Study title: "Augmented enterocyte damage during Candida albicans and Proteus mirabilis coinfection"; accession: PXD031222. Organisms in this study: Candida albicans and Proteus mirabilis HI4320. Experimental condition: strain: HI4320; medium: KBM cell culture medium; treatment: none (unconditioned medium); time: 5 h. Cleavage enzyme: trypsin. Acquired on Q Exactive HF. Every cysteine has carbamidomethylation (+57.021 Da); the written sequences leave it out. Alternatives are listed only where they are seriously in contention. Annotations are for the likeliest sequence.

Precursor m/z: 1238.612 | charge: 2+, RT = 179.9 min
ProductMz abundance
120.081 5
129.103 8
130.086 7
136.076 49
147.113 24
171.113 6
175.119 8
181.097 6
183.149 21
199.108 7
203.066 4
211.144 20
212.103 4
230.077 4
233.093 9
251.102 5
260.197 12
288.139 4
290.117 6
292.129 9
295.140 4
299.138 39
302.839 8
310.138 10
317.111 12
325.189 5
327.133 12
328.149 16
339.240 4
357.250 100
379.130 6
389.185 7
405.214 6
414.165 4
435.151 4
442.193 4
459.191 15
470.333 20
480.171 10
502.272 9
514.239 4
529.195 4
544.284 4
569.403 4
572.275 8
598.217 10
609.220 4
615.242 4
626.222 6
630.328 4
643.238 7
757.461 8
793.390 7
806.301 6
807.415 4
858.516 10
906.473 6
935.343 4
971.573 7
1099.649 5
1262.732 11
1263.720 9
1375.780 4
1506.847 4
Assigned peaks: 129.10 = y1-H2O, 130.09 = y1-NH3, 136.08 = Imm-Y, 147.11 = y1, 171.11 = int PT-CO, 181.10 = int PT-H2O, 183.15 = int IP-CO, 199.11 = int PT, 203.07 = int SD, 211.14 = int IP, 212.10 = int NP, 230.08 = int DN, 233.09 = int YS-H2O, 251.10 = int YS, 260.20 = y2, 288.14 = int GMV, 290.12 = int TGM, 292.13 = int YQ, 299.14 = a2, 310.14 = int PTE-H2O, 317.11 = int SDN, 327.13 = b2, 328.15 = int PTE, 339.24 = y3-H2O, 357.25 = y3, 389.19 = int TGMV, 405.21 = int IYQ, 414.17 = b3, 442.19 = int NPTE, 459.19 = int PTEM, 470.33 = y4, 480.17 = int YSDN, 529.20 = b4, 569.40 = y5, 572.28 = int PTEMI, 615.24 = a5, 643.24 = b5, 757.46 = y7, 858.52 = y8, 1099.65 = y10, 1262.73 = y11, 1375.78 = y12, 1506.85 = y13
Matches: {"YYSDNPTEMIYQLTGMVIPLK": "99%"}
Chemical formula: C113H174N24O34S2
Share of listed intensity explained: 81%
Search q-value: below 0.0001
Protein: Outer-membrane lipoprotein LolB (lolB, B4EVR5)
Position in protein: 117-137
Taxon: Proteus mirabilis
Measured neutral mass: 2475.209 Da
Order not fixed by the main ion series: P6-E8, Q12-L13, G15-M16